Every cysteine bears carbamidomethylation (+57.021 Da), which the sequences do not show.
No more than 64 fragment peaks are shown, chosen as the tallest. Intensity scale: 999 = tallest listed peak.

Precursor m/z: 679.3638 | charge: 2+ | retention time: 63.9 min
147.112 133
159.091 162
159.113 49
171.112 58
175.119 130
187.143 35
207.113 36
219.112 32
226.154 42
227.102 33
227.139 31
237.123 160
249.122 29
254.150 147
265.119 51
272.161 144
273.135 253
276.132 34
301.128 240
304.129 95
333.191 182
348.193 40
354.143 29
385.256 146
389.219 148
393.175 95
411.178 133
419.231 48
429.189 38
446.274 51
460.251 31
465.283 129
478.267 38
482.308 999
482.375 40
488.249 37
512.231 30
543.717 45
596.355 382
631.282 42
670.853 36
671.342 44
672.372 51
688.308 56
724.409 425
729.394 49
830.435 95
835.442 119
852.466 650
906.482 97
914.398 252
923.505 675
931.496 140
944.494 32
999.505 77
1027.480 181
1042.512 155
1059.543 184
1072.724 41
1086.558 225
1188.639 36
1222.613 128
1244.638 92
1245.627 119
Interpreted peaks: y(1) +R (175.119) | y(3) +PI (385.256) | y(4) +P (482.308) | y(5) +N (596.355) | y(6) +Q (724.409) | y(7) +Q (852.466) | y(8) +A (923.505) | y(9) +Y (1086.558) | y(11) +GT (1244.638) | b(2) +LG (171.112) | b(3) +T (272.161) | y(4)-NH3 (465.283) | y(7)-NH3 (835.442) | y(8)-NH3 (906.482) | b(3)-H2O (254.150) | b(5)-H2O (488.249) | precursor-NH3²⁺ (670.853) | internal TY-CO (237.123) | internal TY (265.119) | internal GTYA (393.175)
Potential peptides:
1. LGTYAQQNPPIR (99%)
Monoisotopic mass: 1356.7150 Da
Mass error: -1.4 ppm
Bond coverage: 10 of 11

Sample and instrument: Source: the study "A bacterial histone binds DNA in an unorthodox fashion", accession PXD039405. Sample details: organism: Bdellovibrio bacteriovorus; material: cells; extract: whole cell extract; method: Q Exactive, HCD, 120 min gradient. Cleaved with trypsin. Note that fragmentation was by HCD.